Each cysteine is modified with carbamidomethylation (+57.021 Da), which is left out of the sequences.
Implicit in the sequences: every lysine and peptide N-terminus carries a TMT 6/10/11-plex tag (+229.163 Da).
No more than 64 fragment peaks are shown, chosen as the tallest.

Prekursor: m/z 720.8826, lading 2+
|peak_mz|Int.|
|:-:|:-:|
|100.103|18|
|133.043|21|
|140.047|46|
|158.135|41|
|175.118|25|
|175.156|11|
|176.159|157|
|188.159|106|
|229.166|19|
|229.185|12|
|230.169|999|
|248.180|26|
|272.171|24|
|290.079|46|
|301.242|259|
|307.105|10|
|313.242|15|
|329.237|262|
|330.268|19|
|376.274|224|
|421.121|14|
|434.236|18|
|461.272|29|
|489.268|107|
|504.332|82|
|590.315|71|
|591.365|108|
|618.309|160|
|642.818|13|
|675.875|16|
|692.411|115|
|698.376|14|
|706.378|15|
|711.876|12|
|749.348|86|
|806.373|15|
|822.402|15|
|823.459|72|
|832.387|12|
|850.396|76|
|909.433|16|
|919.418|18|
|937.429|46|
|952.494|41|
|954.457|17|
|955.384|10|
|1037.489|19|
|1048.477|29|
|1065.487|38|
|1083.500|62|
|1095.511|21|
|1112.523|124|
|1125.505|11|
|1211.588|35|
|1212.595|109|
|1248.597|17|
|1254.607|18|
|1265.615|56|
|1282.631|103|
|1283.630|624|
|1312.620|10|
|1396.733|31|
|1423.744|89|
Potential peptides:
  VCEMTSQK	0.99
Modifications: only the fixed ones
Calculated mass: 1439.7518 Da
Precursor mass error: -0.8 ppm
Share of listed intensity explained: 61%
Cleavages seen: 7 of 7
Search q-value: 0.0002
Protein match: Uncharacterized protein (NEMVEDRAFT_v1g203270, A7RWN6)
Location: 322-329
Precursor neutral mass: 1439.751 Da
Matched peaks:
ion	m/z
y1	376.274
y2	504.332
y3	591.365
y4	692.411
y6	952.494
y7	1112.523
b1	329.237
b2	489.268
b3	618.309
b4	749.348
b5	850.396
b6	937.429
b7	1065.487
b5-H2O	832.387
b6-H2O	919.418
a1	301.242
a2	461.272
a3	590.315
a5	822.402
a6	909.433
a7	1037.489
precursor-H2O(2+)	711.876
CE internal	290.079
CEM internal	421.121
immonium C(cam)	133.043
tag ion	230.169

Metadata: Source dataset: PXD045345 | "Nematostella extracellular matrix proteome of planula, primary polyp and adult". Sample from Nematostella vectensis. Recorded for this sample: material: decellularized mesoglea (extracellular matrix). Digestion was done with trypsin. Data were collected on Q Exactive.